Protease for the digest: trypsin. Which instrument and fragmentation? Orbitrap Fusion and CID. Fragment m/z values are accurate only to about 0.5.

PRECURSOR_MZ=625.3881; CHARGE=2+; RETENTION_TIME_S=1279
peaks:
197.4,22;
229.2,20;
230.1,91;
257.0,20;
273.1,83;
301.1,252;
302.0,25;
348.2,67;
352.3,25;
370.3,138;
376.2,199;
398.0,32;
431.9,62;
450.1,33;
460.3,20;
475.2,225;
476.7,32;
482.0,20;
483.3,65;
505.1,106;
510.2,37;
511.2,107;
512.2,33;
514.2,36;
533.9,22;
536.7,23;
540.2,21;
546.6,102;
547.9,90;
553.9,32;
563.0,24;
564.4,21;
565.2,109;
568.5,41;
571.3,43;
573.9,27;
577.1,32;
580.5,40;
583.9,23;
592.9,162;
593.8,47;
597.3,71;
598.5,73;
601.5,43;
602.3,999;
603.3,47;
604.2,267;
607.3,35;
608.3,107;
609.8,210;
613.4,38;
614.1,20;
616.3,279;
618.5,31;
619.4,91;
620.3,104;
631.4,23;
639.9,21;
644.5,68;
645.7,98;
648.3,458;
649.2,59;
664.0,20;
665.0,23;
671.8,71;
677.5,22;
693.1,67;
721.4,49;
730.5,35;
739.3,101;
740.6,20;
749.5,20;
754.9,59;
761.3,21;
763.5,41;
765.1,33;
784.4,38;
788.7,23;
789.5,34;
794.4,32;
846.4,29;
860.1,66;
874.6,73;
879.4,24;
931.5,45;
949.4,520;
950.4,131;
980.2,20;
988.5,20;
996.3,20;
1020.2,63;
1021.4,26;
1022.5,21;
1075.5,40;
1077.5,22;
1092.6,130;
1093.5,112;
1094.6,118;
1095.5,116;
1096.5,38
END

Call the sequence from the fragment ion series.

Precursor m/z = 625.3881, charge = 2+, neutral mass = 1248.762 Da.

y series (read from the C-terminus; start 19.018, water plus a proton):
y1 376.2: +357.2 = K(+229.16)
y2 505.1: +128.9 = E
y3 602.3: +97.2 = P
y4 739.3: +137.0 = H
y6 949.4: +210.1 = maybe L/I + P; order not shown
From the final y ion to the whole peptide (MH+): 300.4 = A with the terminal +229.16

b ladder, starting at 1.007 for a proton, read from the N-terminus:
b1 301.1: +300.1 = A with the terminal +229.16
b3 511.2: +210.1 = maybe L/I + P; order not shown
b4 648.3: +137.1 = H
Remaining mass between the last b ion and MH+ - H2O: 583.5 = a gap, left open

The steps fix [TMT6plex]-A{210.1}HPEK[TMT6plex], where a mass stands for residues that they leave open.

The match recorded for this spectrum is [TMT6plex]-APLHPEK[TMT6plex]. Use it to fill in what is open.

- PL: calculated 210.137, observed 210.1
Peptide mass: 1248.760 Da (calculated).

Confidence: 99%
Assignments:
m/z 602.3: y3
m/z 949.4: y6
m/z 648.3: b4
m/z 616.3: prec-H2O^2
m/z 301.1: b1
m/z 475.2: y6^2
m/z 376.2: y1
m/z 370.3: a2 or y4^2
m/z 950.4: y6 M+1
m/z 511.2: b3
m/z 505.1: y2
m/z 620.3: a4
m/z 739.3: y4
m/z 273.1: a1
m/z 483.3: a3
m/z 649.2: b4 M+1
m/z 721.4: y4-H2O
m/z 603.3: y3 M+1
m/z 931.5: y6-H2O
m/z 512.2: b3 M+1